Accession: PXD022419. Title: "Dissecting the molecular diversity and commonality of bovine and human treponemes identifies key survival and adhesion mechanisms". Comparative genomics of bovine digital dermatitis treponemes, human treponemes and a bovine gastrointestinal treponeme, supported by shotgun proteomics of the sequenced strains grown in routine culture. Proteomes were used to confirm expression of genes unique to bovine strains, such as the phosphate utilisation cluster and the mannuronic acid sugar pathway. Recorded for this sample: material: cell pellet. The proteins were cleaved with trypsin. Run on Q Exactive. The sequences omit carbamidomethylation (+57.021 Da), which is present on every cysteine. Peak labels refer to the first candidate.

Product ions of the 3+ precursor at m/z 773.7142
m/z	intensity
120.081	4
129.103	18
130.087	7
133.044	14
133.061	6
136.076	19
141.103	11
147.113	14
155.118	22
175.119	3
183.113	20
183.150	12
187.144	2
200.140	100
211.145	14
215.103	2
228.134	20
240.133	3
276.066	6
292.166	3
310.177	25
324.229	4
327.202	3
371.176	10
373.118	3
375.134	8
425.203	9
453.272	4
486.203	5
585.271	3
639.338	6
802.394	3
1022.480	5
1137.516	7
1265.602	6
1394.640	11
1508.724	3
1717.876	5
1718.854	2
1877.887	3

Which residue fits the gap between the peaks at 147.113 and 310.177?
The gap equals 163.064 and corresponds to tyrosine (Y), which has a residue mass of 163.063.

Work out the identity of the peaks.
129.103 (y(1)-H2O), 130.087 (y(1)-NH3), 133.044 (imm(C(cam))), 136.076 (imm(Y)), 147.113 (y(1)), 183.150 (int. PL-CO), 200.140 (a(2)), 211.145 (int. PL), 215.103 (int. VD), 228.134 (b(2)), 276.066 (int. DC), 292.166 (y(2)-H2O), 310.177 (y(2)), 324.229 (int. PLI), 327.202 (b(3)), 371.176 (int. CPL), 373.118 (int. DCP), 375.134 (int. VDC), 425.203 (y(3)), 453.272 (int. PLIE), 486.203 (int. DCPL), 639.338 (y(5)), 802.394 (y(6)), 1022.480 (y(8)), 1137.516 (y(9)), 1265.602 (y(10)), 1394.640 (y(11)), 1717.876 (y(14)), 1877.887 (y(15))

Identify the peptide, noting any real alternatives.
NIVDCPLIEKDGYYTIDYK
Estimated confidence: 0.99
Alternative assignments: -